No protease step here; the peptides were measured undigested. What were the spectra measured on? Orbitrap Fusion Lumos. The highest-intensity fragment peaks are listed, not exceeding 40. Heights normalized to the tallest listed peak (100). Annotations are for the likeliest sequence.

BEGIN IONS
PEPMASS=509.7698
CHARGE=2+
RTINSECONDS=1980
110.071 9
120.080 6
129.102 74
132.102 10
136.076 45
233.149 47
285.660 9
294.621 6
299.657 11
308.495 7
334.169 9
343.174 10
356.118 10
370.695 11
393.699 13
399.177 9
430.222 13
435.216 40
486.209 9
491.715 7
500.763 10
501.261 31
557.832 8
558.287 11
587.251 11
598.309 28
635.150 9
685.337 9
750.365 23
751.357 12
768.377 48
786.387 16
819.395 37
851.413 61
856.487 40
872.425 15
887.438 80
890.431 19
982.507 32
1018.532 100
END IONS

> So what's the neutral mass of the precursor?
1017.525 Da. Working: subtract the proton mass 1.00728 from the m/z, then multiply by 2.

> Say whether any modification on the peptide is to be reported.
No, nothing to report.

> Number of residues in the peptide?
9 residues long.

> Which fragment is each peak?
y1 at 132.102; y2 at 233.149; y5 at 558.287; y7 at 819.395; y8 at 890.431; b5 at 598.309; b5(2+) at 299.657; b6 at 685.337; b6(2+) at 343.174; b7 at 786.387; b7(2+) at 393.699; b8 at 887.438; y8-H2O at 872.425; b6-H2O(2+) at 334.169; b7-H2O at 768.377; b8-H2O(2+) at 435.216; prec-H2O(2+) at 500.763; prec-NH3(2+) at 501.261; prec at 1018.532; int. FNH at 399.177; int. FNHS at 486.209; H immonium at 110.071; F immonium at 120.080

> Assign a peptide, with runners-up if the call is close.
KAFNHSTTL
Match confidence: 99%